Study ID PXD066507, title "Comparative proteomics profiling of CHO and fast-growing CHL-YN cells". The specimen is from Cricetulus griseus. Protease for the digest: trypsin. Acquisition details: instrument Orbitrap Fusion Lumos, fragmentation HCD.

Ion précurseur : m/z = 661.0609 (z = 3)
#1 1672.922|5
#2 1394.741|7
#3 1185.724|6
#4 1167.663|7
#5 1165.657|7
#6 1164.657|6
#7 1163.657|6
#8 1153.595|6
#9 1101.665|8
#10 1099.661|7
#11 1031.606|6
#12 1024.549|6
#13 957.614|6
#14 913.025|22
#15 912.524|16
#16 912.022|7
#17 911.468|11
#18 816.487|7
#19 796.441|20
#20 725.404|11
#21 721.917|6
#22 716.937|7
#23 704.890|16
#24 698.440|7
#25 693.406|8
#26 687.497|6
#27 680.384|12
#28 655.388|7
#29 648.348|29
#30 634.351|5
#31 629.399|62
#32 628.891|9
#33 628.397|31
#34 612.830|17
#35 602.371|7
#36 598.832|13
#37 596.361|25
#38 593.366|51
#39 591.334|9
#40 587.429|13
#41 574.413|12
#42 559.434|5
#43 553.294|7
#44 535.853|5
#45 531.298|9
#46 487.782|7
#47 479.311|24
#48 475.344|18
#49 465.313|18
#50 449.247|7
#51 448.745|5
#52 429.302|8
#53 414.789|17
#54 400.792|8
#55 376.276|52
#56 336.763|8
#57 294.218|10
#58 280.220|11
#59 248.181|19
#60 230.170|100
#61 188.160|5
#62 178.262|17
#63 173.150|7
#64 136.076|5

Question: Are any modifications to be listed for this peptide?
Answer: Yes, modified as follows: a TMT 6/10/11-plex tag on the N-terminus, a TMT 6/10/11-plex tag on K1 and a TMT 6/10/11-plex tag on K11.

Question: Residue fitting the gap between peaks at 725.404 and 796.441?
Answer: A gap of 71.037 fits alanine (A), residue mass 71.037.

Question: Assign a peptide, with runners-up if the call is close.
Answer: [+229.1629]-K[+229.1629]LQELDAEGYK[+229.1629], high

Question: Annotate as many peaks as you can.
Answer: imm. Y at 136.08; tag ion at 230.17; b1 2+ at 294.22; y1 at 376.28; b3 2+ at 414.79; b4 2+ at 479.31; b5 2+ at 535.85; a1 at 559.43; b1 at 587.43; b6 2+ at 593.37; y3 at 596.36; b7 2+ at 628.89; parent-NH3 3+ at 655.39; b8 2+ at 693.41; b9 2+ at 721.92; y4 at 725.40; y5 at 796.44; y6 at 911.47; b4 at 957.61; y7 at 1024.55; y8 at 1153.60; b6 at 1185.72; y10 at 1394.74

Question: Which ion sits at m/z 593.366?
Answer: For m/z 593.366, the assignment is b6 2+: the first 6 residues (KLQELD), charge 2+.

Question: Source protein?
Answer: Bifunctional polynucleotide phosphatase/kinase (Pnkp, G3I715), residues 202 to 212 (other genes whose proteins hold it: 2).

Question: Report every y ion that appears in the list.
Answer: y1, y3, y4, y5, y6, y7, y8 and y10.

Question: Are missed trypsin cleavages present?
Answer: 1; cleavage was missed after K1.